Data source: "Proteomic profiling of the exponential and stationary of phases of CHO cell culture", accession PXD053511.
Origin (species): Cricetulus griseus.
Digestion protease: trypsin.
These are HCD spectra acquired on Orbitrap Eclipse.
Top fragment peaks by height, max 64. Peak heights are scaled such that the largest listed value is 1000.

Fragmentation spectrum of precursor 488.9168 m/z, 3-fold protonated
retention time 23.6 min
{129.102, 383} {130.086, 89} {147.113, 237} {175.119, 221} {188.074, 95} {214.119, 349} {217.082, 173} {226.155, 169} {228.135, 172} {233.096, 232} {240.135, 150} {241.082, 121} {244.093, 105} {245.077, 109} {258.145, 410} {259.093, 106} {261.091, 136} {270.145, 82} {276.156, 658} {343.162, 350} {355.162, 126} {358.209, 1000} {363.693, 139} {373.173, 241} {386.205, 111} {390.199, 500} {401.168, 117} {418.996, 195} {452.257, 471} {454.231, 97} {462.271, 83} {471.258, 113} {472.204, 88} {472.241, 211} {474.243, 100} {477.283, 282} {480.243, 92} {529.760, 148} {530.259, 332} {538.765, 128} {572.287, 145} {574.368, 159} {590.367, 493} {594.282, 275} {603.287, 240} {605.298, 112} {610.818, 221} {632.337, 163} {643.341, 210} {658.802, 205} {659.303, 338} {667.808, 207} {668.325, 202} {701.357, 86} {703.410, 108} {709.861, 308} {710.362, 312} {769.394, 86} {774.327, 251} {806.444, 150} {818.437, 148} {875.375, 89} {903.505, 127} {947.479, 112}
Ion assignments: 129.102: y1-H2O; 130.086: y1-NH3; 147.113: y1; 226.155: b2; 358.209: y4; 462.271: internal-PPPGL; 477.283: b5; 530.259: y6; 590.367: b6; 594.282: b12-NH3++; 659.303: y7; 774.327: y8; 806.444: b8; 875.375: y9
Call: KPPPGLTDEGDPGGK
P(correct): 99%
Competing matches: nothing close
Chemical formula: C63H101N17O23
Monoisotopic mass: 1463.7256 Da
Intensity explained: 31%
Cleavages seen: 8 of 14
Precursor neutral mass: 1463.729 Da
Likely also present: MEEEEDESALKR/3 at m/z 489.22, with 175.119: y1; 261.091: b2; 574.368: y5; 703.410: y6; 818.437: y7; 947.479: y8